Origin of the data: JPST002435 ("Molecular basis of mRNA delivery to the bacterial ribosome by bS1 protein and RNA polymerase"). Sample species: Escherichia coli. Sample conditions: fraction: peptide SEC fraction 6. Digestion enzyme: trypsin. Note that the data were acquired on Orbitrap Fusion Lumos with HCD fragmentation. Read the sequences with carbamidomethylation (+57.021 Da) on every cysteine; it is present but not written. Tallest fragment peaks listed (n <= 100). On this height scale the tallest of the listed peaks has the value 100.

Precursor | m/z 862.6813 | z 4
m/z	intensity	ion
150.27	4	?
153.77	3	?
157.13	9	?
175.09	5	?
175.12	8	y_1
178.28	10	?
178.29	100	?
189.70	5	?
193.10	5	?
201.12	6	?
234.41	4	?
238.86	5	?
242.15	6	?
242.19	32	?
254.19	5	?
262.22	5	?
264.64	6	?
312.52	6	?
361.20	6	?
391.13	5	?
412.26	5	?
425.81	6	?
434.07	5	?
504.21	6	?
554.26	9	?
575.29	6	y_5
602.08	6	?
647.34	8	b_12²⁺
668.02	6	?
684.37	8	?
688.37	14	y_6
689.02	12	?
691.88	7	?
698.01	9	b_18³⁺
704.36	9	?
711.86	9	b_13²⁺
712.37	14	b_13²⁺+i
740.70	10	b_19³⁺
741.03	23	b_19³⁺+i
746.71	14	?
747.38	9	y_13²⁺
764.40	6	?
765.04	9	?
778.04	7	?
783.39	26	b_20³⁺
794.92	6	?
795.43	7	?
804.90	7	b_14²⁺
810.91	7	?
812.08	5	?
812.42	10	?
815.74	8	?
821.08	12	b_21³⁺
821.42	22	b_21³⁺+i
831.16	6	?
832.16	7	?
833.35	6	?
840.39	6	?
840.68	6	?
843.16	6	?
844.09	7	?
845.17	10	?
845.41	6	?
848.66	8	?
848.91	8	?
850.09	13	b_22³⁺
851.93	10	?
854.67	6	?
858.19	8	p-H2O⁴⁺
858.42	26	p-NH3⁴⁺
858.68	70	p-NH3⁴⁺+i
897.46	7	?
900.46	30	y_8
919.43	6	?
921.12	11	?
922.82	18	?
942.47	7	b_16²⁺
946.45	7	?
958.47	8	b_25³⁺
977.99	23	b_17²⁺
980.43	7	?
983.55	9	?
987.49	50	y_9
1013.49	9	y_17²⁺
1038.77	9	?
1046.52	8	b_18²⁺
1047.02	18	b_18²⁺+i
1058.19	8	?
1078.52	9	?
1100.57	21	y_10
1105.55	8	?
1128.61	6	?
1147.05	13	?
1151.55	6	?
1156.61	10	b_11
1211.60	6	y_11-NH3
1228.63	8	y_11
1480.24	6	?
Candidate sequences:
- RLSLTPMGTQAHEWFQAHQQISPDLANSQR (90%)
Modified residues: none
Theoretical neutral mass: 3446.6902 Da
Error: +1.7 ppm
Intensity explained: 45%
Bonds covered: 14 of 29
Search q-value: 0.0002
From protein: Nicotinate phosphoribosyltransferase (pncB, Q8XDE8)
Location: 209-238
Organism: Escherichia coli
Neutral mass: 3446.696 Da
Order not shown by the fragments: R1-A11, F15-Q16, P23-D24, A26-Q29